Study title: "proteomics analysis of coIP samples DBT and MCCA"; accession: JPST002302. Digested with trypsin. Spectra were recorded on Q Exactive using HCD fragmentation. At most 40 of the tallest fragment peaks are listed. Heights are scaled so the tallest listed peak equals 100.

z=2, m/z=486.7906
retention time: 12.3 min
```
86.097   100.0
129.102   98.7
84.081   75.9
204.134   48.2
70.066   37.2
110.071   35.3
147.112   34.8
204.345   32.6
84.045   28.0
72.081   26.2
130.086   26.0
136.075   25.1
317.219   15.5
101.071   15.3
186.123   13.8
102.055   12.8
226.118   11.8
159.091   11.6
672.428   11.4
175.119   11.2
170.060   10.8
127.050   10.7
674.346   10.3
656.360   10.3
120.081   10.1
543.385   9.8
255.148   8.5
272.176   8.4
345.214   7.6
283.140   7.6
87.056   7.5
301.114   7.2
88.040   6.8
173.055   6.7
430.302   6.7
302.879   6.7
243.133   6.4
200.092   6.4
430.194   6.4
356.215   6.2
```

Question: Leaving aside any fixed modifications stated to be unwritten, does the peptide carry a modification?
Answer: Negative.

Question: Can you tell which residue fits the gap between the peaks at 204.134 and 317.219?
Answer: Peak-to-peak difference 113.085; matches leucine or isoleucine (L/I), residue mass 113.084.

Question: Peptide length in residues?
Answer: Residue count: 9.

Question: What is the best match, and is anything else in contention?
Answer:
1) GDKELLIGK [almost certain]

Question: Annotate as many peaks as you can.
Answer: 84.05 [E-H2O immonium]; 84.08 [K-NH3 immonium]; 86.10 [L/I immonium]; 88.04 [D immonium]; 102.06 [E immonium]; 129.10 [y_1-H2O+]; 130.09 [y_1-NH3+]; 147.11 [y_1+]; 173.06 [b_2+]; 186.12 [y_2-H2O+]; 204.13 [y_2+]; 283.14 [b_3-H2O+]; 317.22 [y_3+]; 356.22 [int. ELL]; 430.19 [b_4+]; 430.30 [y_4+]; 543.39 [y_5+]; 656.36 [b_6+]; 672.43 [y_6+]

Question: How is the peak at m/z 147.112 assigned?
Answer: The ion y_1+ accounts for m/z 147.112: the last residue (K), charge 1+.

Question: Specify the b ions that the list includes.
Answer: b2, b4 and b6.

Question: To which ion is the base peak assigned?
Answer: m/z: 86.097 | Ion: L/I immonium | Description: the immonium ion of leucine or isoleucine

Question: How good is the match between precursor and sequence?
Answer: The calculated value is m/z 486.7898, and the resulting error is +1.5 ppm.